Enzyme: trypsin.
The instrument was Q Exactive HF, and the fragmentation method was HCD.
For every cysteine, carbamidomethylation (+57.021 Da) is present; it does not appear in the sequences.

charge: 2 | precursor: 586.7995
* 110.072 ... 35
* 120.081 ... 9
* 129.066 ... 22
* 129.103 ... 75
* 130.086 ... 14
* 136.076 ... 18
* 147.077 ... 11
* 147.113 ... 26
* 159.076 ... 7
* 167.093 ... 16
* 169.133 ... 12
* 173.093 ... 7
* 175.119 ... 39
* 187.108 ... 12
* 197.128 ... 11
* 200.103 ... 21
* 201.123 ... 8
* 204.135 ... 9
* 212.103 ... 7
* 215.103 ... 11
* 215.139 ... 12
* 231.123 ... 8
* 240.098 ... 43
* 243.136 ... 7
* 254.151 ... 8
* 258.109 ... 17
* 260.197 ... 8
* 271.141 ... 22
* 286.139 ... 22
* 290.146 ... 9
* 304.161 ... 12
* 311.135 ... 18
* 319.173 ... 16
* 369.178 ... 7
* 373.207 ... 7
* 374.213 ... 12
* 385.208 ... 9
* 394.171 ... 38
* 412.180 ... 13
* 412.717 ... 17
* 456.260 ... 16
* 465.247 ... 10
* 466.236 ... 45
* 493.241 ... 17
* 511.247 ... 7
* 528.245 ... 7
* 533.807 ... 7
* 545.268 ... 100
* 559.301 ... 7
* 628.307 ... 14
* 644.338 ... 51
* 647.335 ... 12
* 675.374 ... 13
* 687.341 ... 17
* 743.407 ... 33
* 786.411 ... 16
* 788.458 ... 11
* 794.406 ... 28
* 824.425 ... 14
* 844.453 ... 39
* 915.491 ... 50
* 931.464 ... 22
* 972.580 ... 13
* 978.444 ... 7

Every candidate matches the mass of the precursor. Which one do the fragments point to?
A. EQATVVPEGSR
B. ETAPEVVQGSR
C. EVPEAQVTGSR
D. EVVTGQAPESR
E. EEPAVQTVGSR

Option A: EQATVVPEGSR. Ion matches (b and y): 8 for A, 2 for B, 3 for C, 2 for D and 3 for E.

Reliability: secure
Peak labels:
175.119  y1
240.098  b2-H2O
258.109  b2
311.135  b3-H2O
319.173  y3
412.180  b4-H2O
511.247  b5-H2O
528.245  y5-NH3
545.268  y5
644.338  y6
743.407  y7
844.453  y8
915.491  y9